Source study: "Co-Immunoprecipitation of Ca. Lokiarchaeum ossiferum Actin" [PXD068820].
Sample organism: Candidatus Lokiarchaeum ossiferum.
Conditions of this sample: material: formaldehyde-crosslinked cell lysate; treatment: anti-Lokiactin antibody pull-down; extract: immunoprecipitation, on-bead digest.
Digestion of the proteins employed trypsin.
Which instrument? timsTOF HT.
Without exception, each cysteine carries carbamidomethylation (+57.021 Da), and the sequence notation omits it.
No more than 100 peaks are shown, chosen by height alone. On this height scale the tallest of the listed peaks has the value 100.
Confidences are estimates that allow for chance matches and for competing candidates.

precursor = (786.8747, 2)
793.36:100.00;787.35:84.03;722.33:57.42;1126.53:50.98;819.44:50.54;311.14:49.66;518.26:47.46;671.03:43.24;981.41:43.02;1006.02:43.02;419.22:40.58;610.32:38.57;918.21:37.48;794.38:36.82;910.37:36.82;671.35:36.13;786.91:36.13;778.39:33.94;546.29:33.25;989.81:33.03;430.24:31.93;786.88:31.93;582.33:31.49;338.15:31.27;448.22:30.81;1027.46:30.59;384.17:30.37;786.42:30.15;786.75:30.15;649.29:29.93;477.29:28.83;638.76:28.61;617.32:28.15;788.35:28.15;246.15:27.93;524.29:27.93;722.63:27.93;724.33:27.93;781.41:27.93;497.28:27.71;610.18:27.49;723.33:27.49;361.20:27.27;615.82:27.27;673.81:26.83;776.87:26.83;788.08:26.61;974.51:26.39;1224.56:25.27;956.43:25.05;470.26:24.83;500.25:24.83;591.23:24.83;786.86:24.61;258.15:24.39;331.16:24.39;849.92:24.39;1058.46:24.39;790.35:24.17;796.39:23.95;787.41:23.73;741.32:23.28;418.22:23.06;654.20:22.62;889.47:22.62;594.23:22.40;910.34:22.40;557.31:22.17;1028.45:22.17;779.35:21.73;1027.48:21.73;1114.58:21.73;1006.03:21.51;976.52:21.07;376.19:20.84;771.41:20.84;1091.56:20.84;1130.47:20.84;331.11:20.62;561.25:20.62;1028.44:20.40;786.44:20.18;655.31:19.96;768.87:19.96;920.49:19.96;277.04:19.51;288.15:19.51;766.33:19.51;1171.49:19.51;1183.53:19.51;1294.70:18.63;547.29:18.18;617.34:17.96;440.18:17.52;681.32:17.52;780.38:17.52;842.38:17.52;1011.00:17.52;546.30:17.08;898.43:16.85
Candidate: VAFEVAYAGSMSNAR [firm, 99%]
Modified residues: none | Formula: C68H105N19O22S | Explained intensity: 17% | Cleavages seen: 6 of 14 | Measured neutral mass: 1571.735 Da | Residues the ladder does not order: V1-V5, G9-M11, S12-N13, A14-R15
Fragment ions: 246.15 (y2+); 546.29 (b5+); 547.29 (b5+ M+1); 561.25 (y5-NH3+); 617.32 (b6+); 722.33 (y7+); 723.33 (y7+ M+1); 780.38 (b7+); 786.88 (precursor++); 793.36 (y8+); 956.43 (y9+); 1027.46 (y10+); 1028.45 (y10+ M+1); 1126.53 (b11+)